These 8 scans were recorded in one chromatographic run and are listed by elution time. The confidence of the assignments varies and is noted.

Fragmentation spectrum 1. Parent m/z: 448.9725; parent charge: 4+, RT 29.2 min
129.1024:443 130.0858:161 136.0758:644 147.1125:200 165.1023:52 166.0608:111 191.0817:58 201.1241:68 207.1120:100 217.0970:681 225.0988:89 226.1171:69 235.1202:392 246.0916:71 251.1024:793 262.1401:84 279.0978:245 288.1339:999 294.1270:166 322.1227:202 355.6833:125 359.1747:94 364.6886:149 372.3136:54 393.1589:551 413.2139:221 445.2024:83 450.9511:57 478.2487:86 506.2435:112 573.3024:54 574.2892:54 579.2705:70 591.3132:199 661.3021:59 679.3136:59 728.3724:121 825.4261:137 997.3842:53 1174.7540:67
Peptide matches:
1) FC(pam)ALIDYAPHSNKDK - 75%
Fragment ions: 129.10 = y1-H2O, 130.09 = y1-NH3, 136.08 = immonium Y, 147.11 = y1, 225.10 = int(HS), 235.12 = int(PH), 246.09 = int(C(pam)A), 251.10 = int(DY-CO), 262.14 = y2, 279.10 = int(DY), 294.13 = a2, 322.12 = b2, 355.68 = y6-H2O 2+, 359.17 = int(C(pam)AL), 364.69 = y6 2+, 393.16 = b3, 413.21 = y7 2+, 445.20 = int(SNKD), 478.25 = a4, 506.24 = b4, 573.30 = y5-H2O, 574.29 = y5-NH3, 579.27 = y10-NH3 2+, 591.31 = y5, 679.31 = int(PHSNKD), 728.37 = y6, 825.43 = y7

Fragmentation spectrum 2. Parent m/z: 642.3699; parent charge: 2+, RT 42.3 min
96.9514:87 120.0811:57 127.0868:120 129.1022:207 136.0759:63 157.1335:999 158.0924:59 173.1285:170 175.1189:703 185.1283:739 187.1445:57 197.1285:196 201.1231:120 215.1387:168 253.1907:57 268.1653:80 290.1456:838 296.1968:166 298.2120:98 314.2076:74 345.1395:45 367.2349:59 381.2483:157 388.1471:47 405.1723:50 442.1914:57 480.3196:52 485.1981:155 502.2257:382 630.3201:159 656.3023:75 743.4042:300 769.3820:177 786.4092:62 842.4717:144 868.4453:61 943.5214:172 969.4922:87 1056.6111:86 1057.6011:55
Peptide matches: none found

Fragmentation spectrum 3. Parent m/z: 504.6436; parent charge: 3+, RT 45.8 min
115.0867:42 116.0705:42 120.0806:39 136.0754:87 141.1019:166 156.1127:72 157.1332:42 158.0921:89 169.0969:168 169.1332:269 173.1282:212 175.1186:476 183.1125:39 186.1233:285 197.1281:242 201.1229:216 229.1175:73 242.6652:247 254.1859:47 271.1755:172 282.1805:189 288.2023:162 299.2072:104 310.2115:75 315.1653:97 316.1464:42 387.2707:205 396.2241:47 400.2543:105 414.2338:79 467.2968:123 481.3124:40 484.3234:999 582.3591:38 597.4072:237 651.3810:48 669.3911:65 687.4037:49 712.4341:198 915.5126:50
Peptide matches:
1) (cam)-IKTVTSLDLPVLR - 50%
2) IK(cam)TVTSLDLPVLR - 25%
Localization is not certain.
Fragment ions (first sequence): 141.10 = b2-H2O 2+, 158.09 = y1-NH3, 169.13 = int(PV-CO), 173.13 = int(TV-CO), 175.12 = y1, 183.11 = int(TV-H2O), 197.13 = int(PV), 201.12 = int(TV), 229.12 = int(LD), 242.67 = y4 2+, 271.18 = y2-NH3, 282.18 = b2-NH3, 288.20 = y2, 299.21 = b2, 310.21 = int(LPV), 387.27 = y3, 400.25 = b3, 467.30 = y4-NH3, 481.31 = b4-H2O, 484.32 = y4, 582.36 = b5-H2O, 597.41 = y5, 669.39 = b6-H2O, 687.40 = b6, 712.43 = y6, 915.51 = b8

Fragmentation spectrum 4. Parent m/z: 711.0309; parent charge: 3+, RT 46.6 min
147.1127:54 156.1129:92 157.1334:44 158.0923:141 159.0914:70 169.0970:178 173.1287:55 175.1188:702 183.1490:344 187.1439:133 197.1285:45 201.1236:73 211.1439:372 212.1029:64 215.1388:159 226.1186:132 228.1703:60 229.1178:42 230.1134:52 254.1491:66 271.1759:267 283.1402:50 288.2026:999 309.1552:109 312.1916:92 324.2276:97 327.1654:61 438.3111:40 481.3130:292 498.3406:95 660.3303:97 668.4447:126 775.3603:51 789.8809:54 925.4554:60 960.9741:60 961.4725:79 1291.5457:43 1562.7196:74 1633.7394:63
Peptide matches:
1) LPAGTIAYLANRDDNE(me)DLR - 25%
2) LPAGTIAYLANRDDNED(me)LR - 15%
Localization is not certain.
Fragment ions (first sequence): 158.09 = y1-NH3, 169.10 = int(PA), 175.12 = y1, 183.15 = a2, 187.14 = int(TI-CO), 197.13 = int(TI-H2O), 201.12 = int(DL-CO), 211.14 = b2, 212.10 = int(AGT-H2O), 215.14 = int(TI), 226.12 = int(PAG), 229.12 = int(DL), 230.11 = int(AGT), 271.18 = y2-NH3, 288.20 = y2, 327.17 = int(PAGT), 660.33 = y5, 775.36 = y6, 789.88 = y13 2+, 925.46 = y16 2+, 960.97 = y17 2+, 961.47 = y17 2+ iso1

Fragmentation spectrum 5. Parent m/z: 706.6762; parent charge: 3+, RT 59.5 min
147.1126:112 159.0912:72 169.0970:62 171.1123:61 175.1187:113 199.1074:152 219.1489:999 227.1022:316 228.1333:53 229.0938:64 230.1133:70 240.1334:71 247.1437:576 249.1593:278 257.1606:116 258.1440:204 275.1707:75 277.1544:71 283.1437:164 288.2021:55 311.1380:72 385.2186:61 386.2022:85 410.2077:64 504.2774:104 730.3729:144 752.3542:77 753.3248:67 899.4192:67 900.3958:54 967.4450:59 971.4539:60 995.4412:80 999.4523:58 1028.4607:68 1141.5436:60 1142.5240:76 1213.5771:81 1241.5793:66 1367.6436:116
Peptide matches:
1) VFYLGGNPEIEFPETQQK with a sodium ion in place of a proton (+21.982 Da); the site is not settled - 90%
Fragment ions: 147.11 = y1, 171.11 = int(LG), 199.11 = int(PE-CO), 219.15 = a2, 227.10 = int(PE), 228.13 = int(LGG), 229.09 = int(GGN), 230.11 = int(TQ), 247.14 = b2, 249.16 = int(YL-CO), 257.16 = y2-H2O, 258.14 = y2-NH3, 275.17 = y2, 277.15 = int(YL), 283.14 = int(FY-CO), 311.14 = int(FY), 385.22 = y3-H2O, 386.20 = y3-NH3, 410.21 = b3, 504.28 = y4, 752.35 = y6, 899.42 = y7, 1028.46 = y8, 1141.54 = y9, 1367.64 = y11

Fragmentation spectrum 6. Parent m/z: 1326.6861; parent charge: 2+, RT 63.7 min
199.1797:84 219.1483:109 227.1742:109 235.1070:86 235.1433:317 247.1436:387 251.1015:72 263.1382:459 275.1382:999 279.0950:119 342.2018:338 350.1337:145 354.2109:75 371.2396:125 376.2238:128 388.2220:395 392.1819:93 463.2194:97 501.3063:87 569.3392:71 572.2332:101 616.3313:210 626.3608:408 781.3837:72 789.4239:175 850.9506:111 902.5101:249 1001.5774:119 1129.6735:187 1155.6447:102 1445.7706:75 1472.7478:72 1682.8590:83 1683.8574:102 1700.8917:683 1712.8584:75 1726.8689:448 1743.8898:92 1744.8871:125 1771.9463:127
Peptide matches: unassigned

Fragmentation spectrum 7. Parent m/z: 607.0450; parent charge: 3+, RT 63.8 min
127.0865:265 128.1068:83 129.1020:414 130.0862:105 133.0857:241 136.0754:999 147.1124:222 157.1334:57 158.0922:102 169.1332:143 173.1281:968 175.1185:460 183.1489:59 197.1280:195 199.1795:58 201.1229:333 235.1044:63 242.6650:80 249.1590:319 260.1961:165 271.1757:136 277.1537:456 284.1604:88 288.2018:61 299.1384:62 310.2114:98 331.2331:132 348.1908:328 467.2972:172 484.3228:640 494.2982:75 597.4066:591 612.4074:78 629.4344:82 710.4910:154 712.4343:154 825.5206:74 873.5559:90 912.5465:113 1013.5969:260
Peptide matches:
1) KLITGVK(carb)YYILPVIR - 90%
Fragment ions: 136.08 = immonium Y, 158.09 = y1-NH3, 169.13 = b3-H2O 2+, 175.12 = y1, 197.13 = int(PV), 242.67 = y4 2+, 249.16 = int(YI-CO), 271.18 = y2-NH3, 277.15 = int(YI), 288.20 = y2, 310.21 = int(LPV), 467.30 = y4-NH3, 484.32 = y4, 597.41 = y5, 612.41 = b6, 710.49 = y6, 873.56 = y7

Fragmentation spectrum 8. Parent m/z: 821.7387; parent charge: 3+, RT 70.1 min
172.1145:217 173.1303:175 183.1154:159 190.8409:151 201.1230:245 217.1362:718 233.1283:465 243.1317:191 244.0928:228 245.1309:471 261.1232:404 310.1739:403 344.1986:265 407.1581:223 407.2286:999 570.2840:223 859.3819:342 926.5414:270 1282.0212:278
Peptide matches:
1) MLVYQDLLTGDELLSDSYPYK - 90%
Fragment ions: 201.12 = int(LS), 217.14 = a2, 233.13 = int(YP-CO), 243.13 = int(EL), 244.09 = int(QD), 245.13 = b2, 261.12 = int(YP), 310.17 = y2, 344.20 = b3, 407.23 = y3, 570.28 = y4, 859.38 = y7

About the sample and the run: Digest: trypsin. Precursor fragmentation: HCD.